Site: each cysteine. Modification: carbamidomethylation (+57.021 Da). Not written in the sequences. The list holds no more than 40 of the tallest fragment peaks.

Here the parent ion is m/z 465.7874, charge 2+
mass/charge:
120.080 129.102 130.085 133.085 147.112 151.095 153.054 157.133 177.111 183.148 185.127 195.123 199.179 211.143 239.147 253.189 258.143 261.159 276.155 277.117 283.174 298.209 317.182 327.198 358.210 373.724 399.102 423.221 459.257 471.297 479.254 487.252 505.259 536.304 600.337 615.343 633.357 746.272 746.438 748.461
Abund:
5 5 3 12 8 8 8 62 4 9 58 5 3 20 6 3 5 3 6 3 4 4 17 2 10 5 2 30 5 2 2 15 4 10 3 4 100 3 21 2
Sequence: ALIPLFEK
Chance of being right: 0.99
Modified residues: none; Elemental formula: C46H75N9O11; Explained intensity: 84%; Species: Caenorhabditis elegans; Order not fixed by the main ion series: A1-L2
Annotation:
* 633.357 = y5+
* 157.133 = a2+
* 185.127 = b2+
* 423.221 = y3+
* 746.438 = y6+
* 211.143 = int. IP
* 317.182 = y5++
* 487.252 = int. PLFE
* 536.304 = y4+
* 358.210 = int. PLF
* 183.148 = int. IP-CO
* 147.112 = y1+
* 276.155 = y2+
* 120.080 = F immonium
* 258.143 = y2-H2O+
* 129.102 = y1-H2O+
* 373.724 = y6++
* 615.343 = y5-H2O+
* 298.209 = b3+
* 277.117 = int. FE
* 261.159 = int. LF
* 130.085 = y1-NH3+
* 471.297 = int. IPLF

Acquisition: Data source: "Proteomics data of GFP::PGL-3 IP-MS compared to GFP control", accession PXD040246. The specimen is from Caenorhabditis elegans. Conditions of this sample: material: embryos; treatment: heat stress (26 °C); extract: GFP-Trap immunoprecipitation. The peptides come from proteins digested with trypsin. The instrument in this experiment was Orbitrap Exploris 480; ions were fragmented by HCD.